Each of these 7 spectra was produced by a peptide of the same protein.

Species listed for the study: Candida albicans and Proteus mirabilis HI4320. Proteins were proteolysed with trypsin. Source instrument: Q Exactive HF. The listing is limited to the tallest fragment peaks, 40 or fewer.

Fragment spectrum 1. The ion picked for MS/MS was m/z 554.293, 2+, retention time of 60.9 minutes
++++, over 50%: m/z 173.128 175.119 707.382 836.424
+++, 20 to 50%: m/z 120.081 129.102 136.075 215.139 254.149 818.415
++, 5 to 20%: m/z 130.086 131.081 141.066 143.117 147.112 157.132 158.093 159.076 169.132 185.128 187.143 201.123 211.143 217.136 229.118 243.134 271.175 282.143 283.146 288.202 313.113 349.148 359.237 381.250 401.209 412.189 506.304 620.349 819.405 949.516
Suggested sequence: ASIESNFALR (99%)
Fragment annotation:
120.08	immonium F
131.08	a2
141.07	b2-H2O
157.13	int AL-CO
158.09	y1-NH3
159.08	b2
173.13	int SI-CO
175.12	y1
185.13	int AL
201.12	int SI
215.14	int IE-CO
243.13	int IE
254.15	b3-H2O
271.18	y2-NH3
288.20	y2
349.15	int SNF
359.24	y3
506.30	y4
620.35	y5
707.38	y6
818.42	y7-H2O
819.41	y7-NH3
836.42	y7
949.52	y8

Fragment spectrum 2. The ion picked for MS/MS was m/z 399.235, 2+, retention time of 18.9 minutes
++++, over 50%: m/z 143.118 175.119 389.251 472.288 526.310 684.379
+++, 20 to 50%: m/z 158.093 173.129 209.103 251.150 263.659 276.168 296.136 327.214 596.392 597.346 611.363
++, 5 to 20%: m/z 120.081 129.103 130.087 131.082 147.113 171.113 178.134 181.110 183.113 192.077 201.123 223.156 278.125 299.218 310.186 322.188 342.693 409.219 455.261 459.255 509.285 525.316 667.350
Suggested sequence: ISAHLTR (99%)
Fragment annotation:
158.09	y1-NH3
173.13	a2
175.12	y1
181.11	int AH-CO
183.11	b2-H2O
201.12	b2
209.10	int AH
223.16	int HL-CO
251.15	int HL
263.66	y4²⁺
276.17	y2
278.13	int SAH-H2O
296.14	int SAH
322.19	int AHL
342.69	y6²⁺
389.25	y3
409.22	b4
509.29	y4-NH3
526.31	y4
597.35	y5
667.35	y6-NH3
684.38	y6

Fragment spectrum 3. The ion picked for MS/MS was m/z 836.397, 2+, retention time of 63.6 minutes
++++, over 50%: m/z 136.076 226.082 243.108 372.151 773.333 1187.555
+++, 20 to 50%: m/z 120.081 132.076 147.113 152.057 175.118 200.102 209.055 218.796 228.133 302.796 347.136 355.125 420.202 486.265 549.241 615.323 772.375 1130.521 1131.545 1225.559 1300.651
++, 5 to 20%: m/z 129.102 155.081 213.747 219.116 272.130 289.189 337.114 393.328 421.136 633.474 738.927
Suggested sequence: NQELGPFISHEMNR (99%)
Fragment annotation:
120.08	immonium F
155.08	int GP
175.12	y1
226.08	b2-NH3
243.11	b2
272.13	y2-NH3
355.13	b3-NH3
372.15	b3
420.20	y3
549.24	y4
773.33	y6
1130.52	y9
1187.56	y10
1300.65	y11

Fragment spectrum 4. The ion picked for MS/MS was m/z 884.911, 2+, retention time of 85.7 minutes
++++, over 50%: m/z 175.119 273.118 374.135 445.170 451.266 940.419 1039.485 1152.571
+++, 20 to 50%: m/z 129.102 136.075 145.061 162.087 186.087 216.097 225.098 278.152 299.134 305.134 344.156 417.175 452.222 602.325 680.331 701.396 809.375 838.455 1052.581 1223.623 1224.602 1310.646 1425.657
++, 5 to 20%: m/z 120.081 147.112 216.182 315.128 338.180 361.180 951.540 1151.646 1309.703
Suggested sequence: SGQADSAIVMENDLYR (99%)
Fragment annotation:
136.08	immonium Y
145.06	b2
175.12	y1
186.09	int GQ
273.12	b3
315.13	int QAD
338.18	y2
344.16	b4
451.27	y3
680.33	y5
809.38	y6
940.42	y7
1039.49	y8
1152.57	y9
1310.65	y11
1425.66	y12
Probable co-eluting peptide: HSQVFSTAEDNQSAVTIHVLQGER, 3+, precursor 885.10. Ions: b2 225.10, y3 361.18, b4 452.22, y5 602.33, y6 701.40, y7 838.46, y8 951.54, y9 1052.58, y10 1151.65

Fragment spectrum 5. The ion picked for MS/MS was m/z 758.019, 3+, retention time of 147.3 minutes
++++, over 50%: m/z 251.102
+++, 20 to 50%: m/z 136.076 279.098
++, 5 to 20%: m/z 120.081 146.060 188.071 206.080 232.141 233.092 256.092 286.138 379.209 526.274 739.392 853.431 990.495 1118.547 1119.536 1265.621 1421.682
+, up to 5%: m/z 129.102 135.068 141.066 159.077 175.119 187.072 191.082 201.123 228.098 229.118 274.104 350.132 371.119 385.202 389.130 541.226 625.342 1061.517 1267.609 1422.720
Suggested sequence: DYADGTDLGVFGAHNNVFFGR (99%)
Fragment annotation:
120.08	immonium F
136.08	immonium Y
141.07	int GT-H2O
159.08	int GT
175.12	y1
187.07	int AD
201.12	int DL-CO
229.12	int DL
232.14	y2
251.10	a2
256.09	int DGT-H2O
274.10	int DGT
279.10	b2
286.14	int DLG
350.13	b3
379.21	y3
389.13	int DGTD
526.27	y4
625.34	y5
739.39	y6
853.43	y7
990.50	y8
1061.52	y9
1118.55	y10
1265.62	y11
1421.68	y13

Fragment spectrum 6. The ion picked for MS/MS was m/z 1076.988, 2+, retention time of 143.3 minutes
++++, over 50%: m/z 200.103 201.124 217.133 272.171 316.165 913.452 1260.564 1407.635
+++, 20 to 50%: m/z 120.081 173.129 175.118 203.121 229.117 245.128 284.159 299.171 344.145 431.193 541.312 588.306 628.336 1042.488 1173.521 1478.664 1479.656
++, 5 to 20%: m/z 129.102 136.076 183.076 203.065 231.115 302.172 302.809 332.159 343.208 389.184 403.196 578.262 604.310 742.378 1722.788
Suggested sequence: DIDSPFAFSMEGNNSPTAPR (99%)
Fragment annotation:
120.08	immonium F
175.12	y1
201.12	a2
203.07	int DS
217.13	int PF-CO
229.12	b2
245.13	int PF
272.17	y2
316.17	int PFA
332.16	int SPF
343.21	y3
344.15	b3
403.20	int SPFA
541.31	y5
578.26	y11-H2O²⁺
628.34	y6
742.38	y7
913.45	y9
1042.49	y10
1173.52	y11
1260.56	y12
1407.64	y13
1478.66	y14
1479.66	y14 13C
1722.79	y16

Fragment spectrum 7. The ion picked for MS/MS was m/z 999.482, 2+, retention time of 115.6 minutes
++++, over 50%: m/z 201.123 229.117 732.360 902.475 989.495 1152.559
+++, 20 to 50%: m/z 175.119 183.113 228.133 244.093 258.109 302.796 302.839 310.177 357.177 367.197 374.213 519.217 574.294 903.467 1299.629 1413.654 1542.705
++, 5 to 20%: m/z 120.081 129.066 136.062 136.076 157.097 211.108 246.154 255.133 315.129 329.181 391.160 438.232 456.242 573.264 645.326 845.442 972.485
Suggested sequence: EVVGAENFYSGISAAEQAR (99%)
Fragment annotation:
120.08	immonium F
129.07	int GA
136.08	immonium Y
157.10	int VG
175.12	y1
201.12	a2
211.11	b2-H2O
228.13	int VGA
229.12	b2
244.09	int EN
246.15	y2
258.11	int EQ
310.18	b3-H2O
315.13	int AEN
329.18	int GISA
357.18	int VGAE
367.20	b4-H2O
374.21	y3
391.16	int ENF
438.23	b5-H2O
456.24	b5
574.29	y5
645.33	y6
732.36	y7
845.44	y8
902.48	y9
989.50	y10
1152.56	y11
1299.63	y12
1413.65	y13
1542.71	y14

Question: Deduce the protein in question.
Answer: NADH-quinone oxidoreductase (nuoG, B4EZC5, Proteus mirabilis).

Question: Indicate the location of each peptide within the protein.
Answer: NQELGPFISHEMNR (140-153), DYADGTDLGVFGAHNNVFFGR (166-186), ASIESNFALR (323-332), EVVGAENFYSGISAAEQAR (333-351), SGQADSAIVMENDLYR (561-576), DIDSPFAFSMEGNNSPTAPR (732-751), ISAHLTR (876-882).

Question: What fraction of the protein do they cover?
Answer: 12% (107 of 910 residues).